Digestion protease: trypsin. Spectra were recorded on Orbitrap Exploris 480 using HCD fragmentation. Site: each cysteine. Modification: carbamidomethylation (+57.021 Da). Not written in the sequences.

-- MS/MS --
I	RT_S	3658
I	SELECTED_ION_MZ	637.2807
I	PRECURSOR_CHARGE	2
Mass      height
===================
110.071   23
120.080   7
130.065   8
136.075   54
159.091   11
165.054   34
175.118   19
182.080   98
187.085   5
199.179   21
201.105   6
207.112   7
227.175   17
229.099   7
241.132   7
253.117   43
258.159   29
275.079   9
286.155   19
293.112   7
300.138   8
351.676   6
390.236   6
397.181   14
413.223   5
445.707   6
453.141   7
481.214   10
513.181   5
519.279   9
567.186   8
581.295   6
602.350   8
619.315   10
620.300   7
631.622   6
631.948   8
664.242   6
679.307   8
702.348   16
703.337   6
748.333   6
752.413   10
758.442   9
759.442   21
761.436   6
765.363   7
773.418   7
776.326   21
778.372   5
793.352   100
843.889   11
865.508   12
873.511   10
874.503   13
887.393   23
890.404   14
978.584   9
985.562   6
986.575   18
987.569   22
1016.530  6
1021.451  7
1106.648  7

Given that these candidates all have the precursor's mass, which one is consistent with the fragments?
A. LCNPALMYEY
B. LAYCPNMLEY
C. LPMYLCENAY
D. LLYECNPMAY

The answer is D, LLYECNPMAY.

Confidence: very high
Marked peaks: 793.352 = b6, 182.080 = y1, 136.075 = imm Y, 253.117 = y2, 199.179 = a2, 776.326 = b6-NH3, 227.175 = b2, 890.404 = b7, 481.214 = y4, 519.279 = b4, 275.079 = int. CN, 567.186 = int. YECN, 679.307 = b5, 300.138 = int. PMA, 453.141 = int. YEC, 293.112 = int. YE, 1021.451 = b8, 229.099 = int. PM, 390.236 = b3, 201.105 = int. PM-CO